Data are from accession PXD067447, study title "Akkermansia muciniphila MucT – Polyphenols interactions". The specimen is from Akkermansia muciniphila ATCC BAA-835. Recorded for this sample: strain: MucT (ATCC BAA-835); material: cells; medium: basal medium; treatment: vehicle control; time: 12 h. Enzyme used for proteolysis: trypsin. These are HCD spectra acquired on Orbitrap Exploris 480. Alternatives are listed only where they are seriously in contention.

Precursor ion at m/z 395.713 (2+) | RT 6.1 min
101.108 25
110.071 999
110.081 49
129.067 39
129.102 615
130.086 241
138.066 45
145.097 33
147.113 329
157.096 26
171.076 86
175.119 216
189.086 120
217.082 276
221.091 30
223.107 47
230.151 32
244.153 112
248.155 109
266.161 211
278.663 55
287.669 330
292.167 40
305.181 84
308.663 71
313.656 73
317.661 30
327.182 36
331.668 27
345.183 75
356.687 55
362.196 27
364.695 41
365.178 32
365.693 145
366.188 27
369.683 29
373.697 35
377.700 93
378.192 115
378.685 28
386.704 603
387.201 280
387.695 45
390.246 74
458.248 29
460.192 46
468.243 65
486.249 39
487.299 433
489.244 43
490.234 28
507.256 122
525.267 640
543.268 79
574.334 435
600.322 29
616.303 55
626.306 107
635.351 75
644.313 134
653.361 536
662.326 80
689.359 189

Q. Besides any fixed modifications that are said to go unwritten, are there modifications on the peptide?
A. No, none to report.

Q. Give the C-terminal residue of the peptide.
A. K, lysine.

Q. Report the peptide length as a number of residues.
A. Number of residues: 7.

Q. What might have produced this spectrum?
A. HKGYGTK - secure

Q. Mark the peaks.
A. 101.11 is immonium K; 110.07 is immonium H; 129.10 is y1-H2O; 130.09 is y1-NH3; 147.11 is y1; 221.09 is int. GY; 230.15 is y2-H2O; 248.16 is b2-H2O; 266.16 is b2; 305.18 is y3; 313.66 is b6-H2O(2+); 327.18 is y6(2+); 386.70 is precursor-H2O(2+); 387.20 is precursor-NH3(2+); 458.25 is a4; 468.24 is y4; 486.25 is b4; 507.26 is y5-H2O; 525.27 is y5; 543.27 is b5; 626.31 is b6-H2O; 635.35 is y6-H2O; 644.31 is b6; 653.36 is y6
Probably mixed in: TDSPSKR/2 at m/z 395.71, with 175.12 is y1; 217.08 is b2; 390.25 is y3; 487.30 is y4; 574.33 is y5; 689.36 is y6